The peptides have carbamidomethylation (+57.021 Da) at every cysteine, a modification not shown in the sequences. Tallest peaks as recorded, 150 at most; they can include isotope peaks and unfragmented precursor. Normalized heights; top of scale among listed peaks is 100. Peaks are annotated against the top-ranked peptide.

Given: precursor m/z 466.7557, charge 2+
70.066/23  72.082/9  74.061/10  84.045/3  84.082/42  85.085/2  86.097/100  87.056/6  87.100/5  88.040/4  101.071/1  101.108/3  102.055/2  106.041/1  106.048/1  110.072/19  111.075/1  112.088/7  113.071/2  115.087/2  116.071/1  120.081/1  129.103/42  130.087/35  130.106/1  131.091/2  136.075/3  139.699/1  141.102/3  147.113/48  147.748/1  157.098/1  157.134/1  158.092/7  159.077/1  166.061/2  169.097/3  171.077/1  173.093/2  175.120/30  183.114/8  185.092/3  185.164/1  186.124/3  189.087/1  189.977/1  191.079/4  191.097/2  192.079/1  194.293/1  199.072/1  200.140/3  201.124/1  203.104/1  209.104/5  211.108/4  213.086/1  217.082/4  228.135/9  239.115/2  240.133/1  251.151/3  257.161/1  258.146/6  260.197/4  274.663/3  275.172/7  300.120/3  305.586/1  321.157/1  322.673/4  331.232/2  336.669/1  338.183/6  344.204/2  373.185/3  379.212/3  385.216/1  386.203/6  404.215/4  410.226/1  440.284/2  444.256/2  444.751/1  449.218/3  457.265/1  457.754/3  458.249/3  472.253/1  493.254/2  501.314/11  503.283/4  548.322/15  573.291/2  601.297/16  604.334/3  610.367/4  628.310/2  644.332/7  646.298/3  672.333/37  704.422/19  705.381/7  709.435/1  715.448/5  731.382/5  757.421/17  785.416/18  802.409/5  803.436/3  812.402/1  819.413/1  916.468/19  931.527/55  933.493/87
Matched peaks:
- imm V, 72.082
- imm T, 74.061
- imm E-H2O, 84.045
- imm K-NH3, 84.082
- imm K-NH3+i, 85.085
- imm L/I, 86.097
- imm N, 87.056
- imm L/I+i, 87.100
- imm Q, 101.071
- imm K, 101.108
- imm E, 102.055
- y1-H2O, 129.103
- y1-NH3, 130.087
- y1-H2O+i, 130.106
- y1-NH3+i, 131.091
- y1, 147.113
- a2, 200.140
- b2-NH3, 211.108
- b2, 228.135
- y2-H2O, 257.161
- y2-NH3, 258.146
- y2, 275.172
- y3-H2O, 386.203
- y3, 404.215
- parent-H2O²⁺, 457.754
- parent-NH3²⁺, 458.249
- y4, 503.283
- y5, 604.334
- y6, 705.381
Possible sequences:
1) LNTTVEQK (0.99)
Modified residues: none | Formula: C39H69N11O15 | Precursor error: -0.7 ppm | Backbone bonds with an ion: 6 of 7 | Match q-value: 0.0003 | Taxon: Streptomyces rimosus

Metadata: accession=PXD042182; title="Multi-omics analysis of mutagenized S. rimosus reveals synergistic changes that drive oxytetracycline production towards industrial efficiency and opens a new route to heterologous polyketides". This one is from Streptomyces rimosus subsp. rimosus. Proteins were subjected to digestion with trypsin. Data acquired on Q Exactive HF. The software merged each recognised isotope cluster into one peak at charge 1.